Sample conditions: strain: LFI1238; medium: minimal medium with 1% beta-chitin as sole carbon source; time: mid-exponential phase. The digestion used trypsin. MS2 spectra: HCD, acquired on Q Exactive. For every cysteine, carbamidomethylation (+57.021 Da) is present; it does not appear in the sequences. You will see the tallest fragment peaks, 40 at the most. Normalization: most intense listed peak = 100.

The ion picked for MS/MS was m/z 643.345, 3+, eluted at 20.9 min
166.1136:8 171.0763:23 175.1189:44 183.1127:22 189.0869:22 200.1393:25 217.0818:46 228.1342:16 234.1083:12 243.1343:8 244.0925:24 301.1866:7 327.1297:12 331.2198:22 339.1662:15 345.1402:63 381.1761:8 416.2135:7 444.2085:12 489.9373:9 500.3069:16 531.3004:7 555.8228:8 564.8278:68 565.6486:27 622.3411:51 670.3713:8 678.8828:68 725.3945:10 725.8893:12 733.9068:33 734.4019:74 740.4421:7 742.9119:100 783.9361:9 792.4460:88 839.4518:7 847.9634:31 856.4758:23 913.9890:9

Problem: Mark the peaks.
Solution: 166.1136 [y2²⁺] | 175.1189 [y1] | 189.0869 [a2] | 200.1393 [internal QV-CO] | 217.0818 [b2] | 228.1342 [internal QV] | 244.0925 [internal DQ] | 327.1297 [b3-H2O] | 331.2198 [y2] | 345.1402 [b3] | 416.2135 [a4] | 444.2085 [b4] | 500.3069 [y8²⁺] | 531.3004 [y4] | 555.8228 [y9-H2O²⁺] | 564.8278 [y9²⁺] | 622.3411 [y10²⁺] | 670.3713 [y11-NH3²⁺] | 678.8828 [y11²⁺] | 733.9068 [y12-H2O²⁺] | 734.4019 [y12-NH3²⁺] | 740.4421 [y6-NH3] | 742.9119 [y12²⁺] | 783.9361 [y13-NH3²⁺] | 792.4460 [y13²⁺] | 847.9634 [y14-NH3²⁺] | 856.4758 [y14²⁺] | 913.9890 [y15²⁺]

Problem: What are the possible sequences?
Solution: TDQVQLDENKLIAERR
Certainty: 99%

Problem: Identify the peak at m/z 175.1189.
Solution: m/z 175.1189 is identified as y1, representing the last residue (R), charge 1+.